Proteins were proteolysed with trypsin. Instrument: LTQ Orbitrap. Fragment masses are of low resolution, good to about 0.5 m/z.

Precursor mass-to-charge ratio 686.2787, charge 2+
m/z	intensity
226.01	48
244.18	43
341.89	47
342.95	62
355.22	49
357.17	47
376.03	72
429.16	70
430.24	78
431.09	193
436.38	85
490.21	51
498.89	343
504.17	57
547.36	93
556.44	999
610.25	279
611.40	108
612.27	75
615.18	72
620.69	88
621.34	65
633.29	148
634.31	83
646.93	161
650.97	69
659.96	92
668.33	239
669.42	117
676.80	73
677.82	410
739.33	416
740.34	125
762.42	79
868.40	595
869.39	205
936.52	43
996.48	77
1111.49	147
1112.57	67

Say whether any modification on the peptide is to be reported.
Modified: yes (propionamide on C7).

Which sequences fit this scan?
{"MEDKEEC[Propionamide]SSSR": 0.90}

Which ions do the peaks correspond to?
* 244.18 = y(2)-H2O
* 376.03 = b(3)
* 436.38 = y(4)
* 498.89 = y(8)²⁺
* 504.17 = b(4)
* 556.44 = y(9)²⁺
* 610.25 = y(5)
* 611.40 = y(5) 13C
* 615.18 = b(5)-H2O
* 620.69 = y(10)²⁺
* 633.29 = b(5)
* 739.33 = y(6)
* 740.34 = y(6) 13C
* 762.42 = b(6)
* 868.40 = y(7)
* 869.39 = y(7) 13C
* 936.52 = b(7)
* 996.48 = y(8)
* 1111.49 = y(9)
* 1112.57 = y(9) 13C

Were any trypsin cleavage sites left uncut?
1 found, after K4.